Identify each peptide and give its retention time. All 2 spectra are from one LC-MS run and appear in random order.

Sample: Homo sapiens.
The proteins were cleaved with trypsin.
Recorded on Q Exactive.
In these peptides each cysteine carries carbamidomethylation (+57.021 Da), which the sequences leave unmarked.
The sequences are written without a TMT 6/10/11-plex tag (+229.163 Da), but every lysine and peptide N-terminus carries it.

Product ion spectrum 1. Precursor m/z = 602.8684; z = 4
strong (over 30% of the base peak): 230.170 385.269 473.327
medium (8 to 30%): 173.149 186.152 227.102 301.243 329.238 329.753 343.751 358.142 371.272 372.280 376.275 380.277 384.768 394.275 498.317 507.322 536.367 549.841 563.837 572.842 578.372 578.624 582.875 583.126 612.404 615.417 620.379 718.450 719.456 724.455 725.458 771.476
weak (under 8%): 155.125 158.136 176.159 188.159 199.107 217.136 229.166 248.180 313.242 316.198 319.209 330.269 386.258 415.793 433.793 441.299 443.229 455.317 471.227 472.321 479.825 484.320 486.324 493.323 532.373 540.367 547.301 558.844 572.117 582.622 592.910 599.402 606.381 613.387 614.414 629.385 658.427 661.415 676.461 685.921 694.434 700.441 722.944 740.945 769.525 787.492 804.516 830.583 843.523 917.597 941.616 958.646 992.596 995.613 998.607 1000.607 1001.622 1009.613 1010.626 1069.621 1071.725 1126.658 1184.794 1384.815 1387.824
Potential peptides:
1. VKT(ph)PEMIIQKPK 99%
Peak labels: y1 at 376.275 | y2 at 473.327 | y3 at 830.583 | y3²⁺ at 415.793 | y4 at 958.646 | y4²⁺ at 479.825 | y5 at 1071.725 | y5²⁺ at 536.367 | y6²⁺ at 592.910 | y7²⁺ at 658.427 | y8²⁺ at 722.944 | y9²⁺ at 771.476 | b1 at 329.238 | b2²⁺ at 343.751 | b5²⁺ at 547.301 | y2-H2O at 455.317 | y4-NH3 at 941.616 | b3-H3PO4 at 769.525 | b3-H3PO4²⁺ at 385.269 | b4-H3PO4²⁺ at 433.793 | b5-H3PO4²⁺ at 498.317 | b6-H3PO4 at 1126.658 | b6-H3PO4²⁺ at 563.837 | b7-H3PO4²⁺ at 620.379 | b9-H3PO4²⁺ at 740.945 | a1 at 301.243 | p-H3PO4⁴⁺ at 578.372 | internal PEM at 358.142 | internal PEMI at 471.227 | internal IQK at 599.402 | tag ion at 230.170 | p-H3PO4⁴⁺+i at 578.624
Recorded at 65.9 min

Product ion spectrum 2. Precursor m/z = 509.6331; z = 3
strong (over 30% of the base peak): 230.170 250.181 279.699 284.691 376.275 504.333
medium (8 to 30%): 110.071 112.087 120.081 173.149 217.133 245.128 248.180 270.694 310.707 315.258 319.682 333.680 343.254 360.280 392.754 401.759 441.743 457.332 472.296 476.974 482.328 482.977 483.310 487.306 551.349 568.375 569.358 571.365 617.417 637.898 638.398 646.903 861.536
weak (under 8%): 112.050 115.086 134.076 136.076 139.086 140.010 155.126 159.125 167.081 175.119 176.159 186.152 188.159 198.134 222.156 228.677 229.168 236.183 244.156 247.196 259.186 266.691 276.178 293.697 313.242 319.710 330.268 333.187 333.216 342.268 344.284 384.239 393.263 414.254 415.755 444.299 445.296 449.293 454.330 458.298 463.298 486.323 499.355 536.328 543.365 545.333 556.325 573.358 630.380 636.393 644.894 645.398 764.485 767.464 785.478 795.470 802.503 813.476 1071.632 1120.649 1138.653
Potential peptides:
1. LRS(ph)PFLQK 99%
Peak labels: y1 at 376.275 | y2 at 504.333 | y3 at 617.417 | y4 at 764.485 | y5 at 861.536 | b1 at 343.254 | b2 at 499.355 | b2²⁺ at 250.181 | b3²⁺ at 333.680 | y2-H2O at 486.323 | y2-NH3 at 487.306 | y2-NH3²⁺ at 244.156 | b2-NH3 at 482.328 | b3-H3PO4 at 568.375 | b3-H3PO4²⁺ at 284.691 | b4-H3PO4²⁺ at 333.216 | b6-H3PO4²⁺ at 463.298 | a1 at 315.258 | p-H3PO4³⁺ at 476.974 | immonium R-NH3 at 112.087 | immonium F at 120.081 | tag ion at 230.170
Recorded at 63.3 min